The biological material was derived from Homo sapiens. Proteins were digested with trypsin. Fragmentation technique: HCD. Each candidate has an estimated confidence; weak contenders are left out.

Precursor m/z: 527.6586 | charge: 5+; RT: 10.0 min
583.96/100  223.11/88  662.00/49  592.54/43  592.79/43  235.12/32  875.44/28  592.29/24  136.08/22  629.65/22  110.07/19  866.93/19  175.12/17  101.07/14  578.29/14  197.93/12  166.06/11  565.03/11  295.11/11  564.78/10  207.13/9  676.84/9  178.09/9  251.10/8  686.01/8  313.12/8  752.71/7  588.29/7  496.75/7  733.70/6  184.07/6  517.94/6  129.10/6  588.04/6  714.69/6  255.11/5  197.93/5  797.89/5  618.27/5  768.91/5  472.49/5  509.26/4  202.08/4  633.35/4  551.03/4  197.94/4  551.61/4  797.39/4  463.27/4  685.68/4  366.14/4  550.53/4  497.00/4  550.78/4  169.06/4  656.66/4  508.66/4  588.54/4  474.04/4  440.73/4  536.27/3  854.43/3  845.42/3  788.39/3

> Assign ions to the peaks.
{"y15+++": 583.96, "a2": 223.11, "y17+++": 662.00, "int. PH": 235.12, "y15++": 875.44, "imm. Y": 136.08, "y16+++": 629.65, "imm. H": 110.07, "y15-NH3++": 866.93, "y1": 175.12, "imm. Q": 101.07, "int. PH-CO": 207.13, "y11++": 676.84, "b2": 251.10, "y18+++ isotope": 686.01, "y21+++": 752.71, "y20+++": 733.70, "int. GGS-H2O": 184.07, "y19+++": 714.69, "y8++": 509.26, "int. GGS": 202.08, "y14+++": 551.61, "y18+++": 685.68, "y7++": 440.73}

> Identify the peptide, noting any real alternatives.
SYQGGSAPHPSGRPTHHGYSQNRR, 99%

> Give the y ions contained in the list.
y1, y7, y8, y11, y14, y15, y16, y17, y18, y19, y20 and y21.